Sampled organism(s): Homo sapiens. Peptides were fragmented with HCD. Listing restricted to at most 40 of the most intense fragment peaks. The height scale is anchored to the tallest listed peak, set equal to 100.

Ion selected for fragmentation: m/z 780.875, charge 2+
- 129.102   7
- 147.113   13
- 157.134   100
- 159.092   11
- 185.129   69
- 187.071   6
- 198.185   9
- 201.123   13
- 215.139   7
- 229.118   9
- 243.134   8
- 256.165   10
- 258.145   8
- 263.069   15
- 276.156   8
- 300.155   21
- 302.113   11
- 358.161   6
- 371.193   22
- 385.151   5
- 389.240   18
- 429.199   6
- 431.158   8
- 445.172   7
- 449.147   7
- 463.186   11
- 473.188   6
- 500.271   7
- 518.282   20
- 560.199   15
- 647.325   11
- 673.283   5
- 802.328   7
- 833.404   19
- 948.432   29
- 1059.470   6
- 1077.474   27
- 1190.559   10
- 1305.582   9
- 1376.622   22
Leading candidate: ALADLEDWEELEK [near certain]
Formula: C69H105N15O26; Monoisotopic mass: 1559.7355 Da; Intensity explained: 90%; Backbone bonds with an ion: 11 of 12; Neutral mass: 1559.735 Da; Order taken from the database: A1-L2
Explained peaks:
157.134	a2
185.129	b2
948.432	y7
1077.474	y8
371.193	b4
1376.622	y11
300.155	int. LAD
518.282	y4
833.404	y6
389.240	y3
560.199	int. EDWE
147.113	y1
201.123	int. DL-CO
302.113	int. DW
647.325	y5
159.092	imm(W)
256.165	b3
1190.559	y9
1305.582	y10
229.118	int. DL
431.158	int. EDW
258.145	y2-H2O
243.134	int. LE
276.156	y2
445.172	int. WEE
129.102	y1-H2O
215.139	int. LE-CO
500.271	y4-H2O
358.161	int. DLE
473.188	int. DLED
1059.470	y8-H2O
187.071	int. AD
429.199	int. ADLE